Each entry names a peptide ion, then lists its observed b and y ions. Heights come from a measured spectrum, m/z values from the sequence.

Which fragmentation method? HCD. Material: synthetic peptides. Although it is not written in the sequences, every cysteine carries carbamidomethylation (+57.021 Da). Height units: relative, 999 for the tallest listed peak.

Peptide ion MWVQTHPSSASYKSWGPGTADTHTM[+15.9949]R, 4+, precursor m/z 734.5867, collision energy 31
(175.119,117) = y1+, (280.634,82) = y4++, (318.127,999) = b2+, (322.154,92) = y2+, (331.158,225) = y5++
(388.671,39) = y6++, (417.195,172) = b3+, (423.202,169) = y3+, (424.190,60) = y7++, (474.714,42) = y8++
(545.254,36) = b4+, (551.751,262) = y10++, (560.261,107) = y4+, (580.262,346) = y11++, (646.302,48) = b5+
(661.309,210) = y5+, (663.309,44) = b18+++, (673.301,150) = y12++, (696.991,47) = b19+++, (716.817,189) = y13++
(718.329,250) = y20+++, (764.015,105) = y21+++, (776.336,137) = y6+, (780.865,84) = y14++, (783.361,136) = b6+
(795.872,65) = b14++, (797.698,62) = y22+++, (840.384,122) = y23+++, (847.373,163) = y7+, (862.396,72) = y15++
(873.407,649) = y24+++, (905.912,77) = y16++, (935.433,244) = y25+++, (941.431,46) = y17++, (948.420,57) = y8+
(984.947,51) = y18++, (994.460,67) = b18++, (1005.442,69) = y9+, (1028.463,57) = y19++, (1044.983,227) = b19++
(1076.990,426) = y20++, (1102.495,163) = y10+, (1159.516,214) = y11+, (1196.043,42) = y22++, (1345.595,47) = y12+
(1432.627,57) = y13+

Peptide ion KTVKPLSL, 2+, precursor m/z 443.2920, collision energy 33
(132.102,269) = y1+, (219.134,486) = y2+, (230.150,53) = b2+, (277.687,16) = b5++, (329.218,119) = b3+
(332.218,47) = y3+, (334.229,21) = b6++, (377.745,59) = b7++, (429.271,999) = y4+, (457.313,133) = b4+
(554.366,21) = b5+, (557.366,319) = y5+, (656.434,215) = y6+, (667.450,130) = b6+, (754.482,81) = b7+
(757.482,368) = y7+

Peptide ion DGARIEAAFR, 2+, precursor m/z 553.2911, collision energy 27
(173.056,7) = b2+, (175.119,53) = y1+, (244.093,6) = b3+, (322.187,7) = y2+, (392.701,3) = b8++
(393.224,7) = y3+, (400.194,12) = b4+, (431.748,6) = y7++, (464.262,45) = y4+, (467.267,4) = y8++
(495.778,999) = y9++, (513.278,3) = b5+, (593.304,32) = y5+, (642.321,30) = b6+, (706.388,43) = y6+
(713.358,10) = b7+, (784.395,41) = b8+, (931.463,45) = b9+

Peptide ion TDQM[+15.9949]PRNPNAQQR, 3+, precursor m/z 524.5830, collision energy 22
(217.082,192) = b2+, (303.178,33) = y2+, (345.140,103) = b3+, (357.188,271) = y6++, (430.190,77) = b7++
(431.236,63) = y3+, (492.176,221) = b4+, (502.273,89) = y4+, (535.738,34) = b9++, (540.786,999) = y9++
(614.304,320) = y10++, (678.333,665) = y11++, (713.369,55) = y6+, (735.847,137) = y12++, (859.373,102) = b7+

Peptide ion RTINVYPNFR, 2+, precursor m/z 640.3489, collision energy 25
(175.119,531) = y1+, (584.352,272) = b5+, (696.346,242) = y5+, (747.415,999) = b6+, (909.458,233) = y7+
(958.510,407) = b8+, (1022.542,266) = y8+, (1105.579,440) = b9+, (1123.589,822) = y9+

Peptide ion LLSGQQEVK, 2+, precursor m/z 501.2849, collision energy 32
(147.113,61) = y1+, (227.175,260) = b2+, (246.181,61) = y2+, (314.207,20) = b3+, (316.174,5) = y5++
(344.685,3) = y6++, (371.229,1) = b4+, (375.224,43) = y3+, (388.201,17) = y7++, (444.743,19) = y8++
(499.287,2) = b5+, (503.282,52) = y4+, (627.346,1) = b6+, (631.341,26) = y5+, (688.362,128) = y6+
(756.389,3) = b7+, (775.394,999) = y7+, (855.457,1) = b8+, (888.479,118) = y8+

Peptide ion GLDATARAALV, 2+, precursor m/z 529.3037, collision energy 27
(118.086,215) = y1+, (171.113,430) = b2+, (231.170,307) = y2+, (286.140,452) = b3+, (302.207,10) = y3+
(343.185,19) = b7++, (351.219,11) = y7++, (357.177,87) = b4+, (373.245,11) = y4+, (378.704,77) = b8++
(414.222,127) = b9++, (458.225,47) = b5+, (470.764,42) = b10++, (529.346,137) = y5+, (600.383,376) = y6+
(685.363,87) = b7+, (701.430,695) = y7+, (756.400,116) = b8+, (772.468,462) = y8+, (827.437,857) = b9+
(887.495,999) = y9+, (940.521,431) = b10+

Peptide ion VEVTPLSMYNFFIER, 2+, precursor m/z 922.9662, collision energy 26
(175.119,43) = y1+, (229.118,570) = b2+, (304.162,55) = y2+, (328.187,336) = b3+, (417.246,57) = y3+
(429.234,411) = b4+, (526.287,38) = b5+, (564.314,81) = y4+, (639.371,36) = b6+, (660.326,18) = y10++
(708.853,889) = y11++, (711.382,62) = y5+, (726.403,23) = b7+, (759.376,356) = y12++, (808.911,5) = y13++
(825.425,121) = y6+, (857.444,23) = b8+, (988.489,249) = y7+, (1020.507,16) = b9+, (1119.529,185) = y8+
(1206.561,364) = y9+, (1319.645,80) = y10+, (1416.698,999) = y11+, (1517.746,135) = y12+, (1616.814,41) = y13+

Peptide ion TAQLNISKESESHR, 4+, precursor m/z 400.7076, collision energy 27
(156.593,46) = y2++, (173.092,475) = b2+, (175.119,232) = y1+, (264.630,16) = y4++, (301.151,89) = b3+
(308.146,86) = y5++, (312.178,121) = y2+, (320.490,33) = y8+++, (358.184,23) = y9+++, (372.667,59) = y6++
(396.199,139) = y10+++, (399.210,353) = y3+, (414.235,19) = b4+, (433.893,91) = y11+++, (436.715,247) = y7++
(476.579,65) = y12+++, (480.231,999) = y8++, (500.258,51) = y13+++, (528.253,222) = y4+, (536.773,511) = y9++
(593.794,821) = y10++, (615.284,538) = y5+, (650.336,655) = y11++, (744.327,522) = y6+, (872.422,92) = y7+
(959.454,233) = y8+, (1072.538,20) = y9+

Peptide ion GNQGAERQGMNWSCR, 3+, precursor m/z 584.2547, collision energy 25
(172.072,103) = b2+, (175.119,36) = y1+, (300.130,94) = b3+, (361.656,22) = y5++, (422.182,134) = y3+
(572.252,26) = b11++, (597.766,119) = y9++, (608.261,123) = y4+, (662.288,210) = y10++, (697.806,159) = y11++
(722.304,181) = y5+, (726.317,999) = y12++, (790.346,239) = y13++

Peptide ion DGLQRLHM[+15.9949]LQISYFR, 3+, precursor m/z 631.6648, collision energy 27
(173.056,180) = b2+, (175.119,287) = y1+, (286.140,75) = b3+, (407.216,178) = y6++, (410.725,637) = b7++
(484.243,999) = b8++, (485.251,210) = y3+, (537.276,140) = y8++, (540.785,368) = b9++, (570.299,56) = b5+
(572.283,667) = y4+, (604.814,879) = b10++, (605.805,425) = y9++, (661.356,295) = b11++, (662.348,127) = y10++
(683.383,192) = b6+, (685.367,802) = y5+, (740.398,126) = y11++, (804.427,319) = y12++, (813.425,623) = y6+
(820.442,255) = b7+, (926.509,448) = y7+, (1073.545,164) = y8+

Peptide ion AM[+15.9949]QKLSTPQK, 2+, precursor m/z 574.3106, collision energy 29
(147.113,520) = y1+, (219.080,415) = b2+, (347.138,214) = b3+, (372.224,999) = y3+, (465.274,141) = y8++
(473.272,273) = y4+, (475.233,75) = b4+, (538.792,491) = y9++, (560.304,448) = y5+, (588.317,100) = b5+
(673.388,646) = y6+, (675.349,108) = b6+, (776.397,427) = b7+, (801.483,466) = y7+, (929.541,714) = y8+
(1001.508,98) = b9+

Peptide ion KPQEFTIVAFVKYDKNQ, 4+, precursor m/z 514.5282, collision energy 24
(147.076,38) = y1+, (226.155,16) = b2+, (261.119,25) = y2+, (315.666,6) = b5++, (334.156,5) = y5++
(347.850,4) = y8+++, (354.214,9) = b3+, (366.190,79) = b6++, (371.529,20) = y9+++, (389.214,7) = y3+
(398.203,26) = y6++, (404.552,111) = y10+++, (422.732,19) = b7++, (442.247,40) = y11+++, (447.738,62) = y7++
(472.266,19) = b8++, (475.929,10) = y12+++, (483.256,95) = b4+, (504.241,21) = y4+, (507.785,8) = b9++
(521.272,344) = y8++, (524.952,4) = y13+++, (556.790,828) = y9++, (606.325,999) = y10++, (630.325,123) = b5+
(637.012,9) = b16+++, (662.867,275) = y11++, (667.305,50) = y5+, (731.372,350) = b6+, (786.925,7) = y13++
(795.400,40) = y6+, (844.456,253) = b7+, (894.468,18) = y7+, (943.525,21) = b8+, (1014.562,4) = b9+
(1041.536,8) = y8+, (1112.573,9) = y9+

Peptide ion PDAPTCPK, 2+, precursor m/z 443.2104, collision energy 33
(147.113,132) = y1+, (213.087,999) = b2+, (244.166,409) = y2+, (284.124,264) = b3+, (301.652,94) = y5++
(404.196,233) = y3+, (482.225,28) = b5+, (505.244,148) = y4+, (602.297,950) = y5+, (673.334,803) = y6+
(788.361,793) = y7+